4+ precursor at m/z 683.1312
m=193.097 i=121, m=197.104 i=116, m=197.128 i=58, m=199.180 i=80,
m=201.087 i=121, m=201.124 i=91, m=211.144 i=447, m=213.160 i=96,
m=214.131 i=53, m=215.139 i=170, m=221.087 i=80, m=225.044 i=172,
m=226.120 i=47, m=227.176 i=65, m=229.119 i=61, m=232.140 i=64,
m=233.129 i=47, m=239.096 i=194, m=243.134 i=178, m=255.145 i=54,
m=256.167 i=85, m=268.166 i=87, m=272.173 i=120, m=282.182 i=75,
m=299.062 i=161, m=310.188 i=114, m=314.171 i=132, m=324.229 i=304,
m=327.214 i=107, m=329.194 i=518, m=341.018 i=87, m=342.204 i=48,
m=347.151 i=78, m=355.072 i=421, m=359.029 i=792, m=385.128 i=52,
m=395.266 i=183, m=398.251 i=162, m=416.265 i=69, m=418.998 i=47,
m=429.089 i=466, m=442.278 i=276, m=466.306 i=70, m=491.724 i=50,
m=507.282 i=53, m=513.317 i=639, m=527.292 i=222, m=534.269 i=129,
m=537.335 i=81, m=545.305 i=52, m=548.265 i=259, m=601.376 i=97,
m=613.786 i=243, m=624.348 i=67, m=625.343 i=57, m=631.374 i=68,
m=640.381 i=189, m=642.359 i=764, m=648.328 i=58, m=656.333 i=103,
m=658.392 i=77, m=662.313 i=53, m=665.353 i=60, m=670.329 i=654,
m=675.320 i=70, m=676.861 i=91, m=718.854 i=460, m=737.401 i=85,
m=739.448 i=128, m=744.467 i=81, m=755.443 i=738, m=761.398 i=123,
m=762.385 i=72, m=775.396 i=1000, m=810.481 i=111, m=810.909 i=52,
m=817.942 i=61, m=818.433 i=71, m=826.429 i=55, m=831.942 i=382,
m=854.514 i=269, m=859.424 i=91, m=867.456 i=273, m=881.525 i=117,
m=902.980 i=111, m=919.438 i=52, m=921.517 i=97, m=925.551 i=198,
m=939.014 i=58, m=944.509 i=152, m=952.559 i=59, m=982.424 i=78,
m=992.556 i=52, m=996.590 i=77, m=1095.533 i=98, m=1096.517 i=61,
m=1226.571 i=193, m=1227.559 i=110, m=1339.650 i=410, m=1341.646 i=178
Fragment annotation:
- y_2, 272.173
- y_3, 329.194
- y_4, 442.278
- y_5, 513.317
- y_6, 642.359
- y_7, 755.443
- y_8, 854.514
- y_9, 925.551
- y_10, 996.590
- b_9^2, 491.724
- b_10, 1095.533
- b_10^2, 548.265
- b_11, 1226.571
- b_11^2, 613.786
- b_12, 1339.650
- b_12^2, 670.329
- b_13^2, 718.854
- b_14^2, 775.396
- b_15^2, 831.942
- b_16^2, 867.456
- b_17^2, 902.980
- y_2-17, 255.145
- y_6-18, 624.348
- a_2, 193.097
- internal LT-18, 197.128
- internal LL-28, 199.180
- internal EA, 201.087
- internal SL, 201.124
- internal LP, 211.144
- internal VI, 213.160
- internal GR, 214.131
- internal LT, 215.139
- internal LL, 227.176
- internal EI, 243.134
- internal LAA, 256.167
- internal IEA, 314.171
- internal LPL, 324.229
- internal LGR, 327.214
- internal VIE, 342.204
- internal PLLA, 395.266
- internal ALGR, 398.251
- internal PLLAA, 466.306
Top hit: GYSLTGHHEIMLPLLAAAVIEALGRP (near certain, 99%)
PTMs: none; Chemical formula: C124H201N33O34S; Mass error: +8.1 ppm; Protein: Uncharacterized protein (NITMOv2_4623, A0A0K2GJG6); Order not shown by the fragments: G1-E9, R25-P26

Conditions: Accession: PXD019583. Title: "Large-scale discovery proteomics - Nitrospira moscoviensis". The sample derives from Nitrospira moscoviensis. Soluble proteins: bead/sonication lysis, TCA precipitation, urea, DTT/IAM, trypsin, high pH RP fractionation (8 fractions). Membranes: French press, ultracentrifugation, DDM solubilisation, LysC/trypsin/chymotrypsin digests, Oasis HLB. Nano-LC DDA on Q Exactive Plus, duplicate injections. Conditions of this sample: strain: M-1; genome: NZ_CP011801.1; material: cells; medium: NOB mineral salts medium with nitrite; setting: membrane bioreactor, steady state; extract: membrane protein fraction (DDM solubilised). The digesting enzyme was trypsin.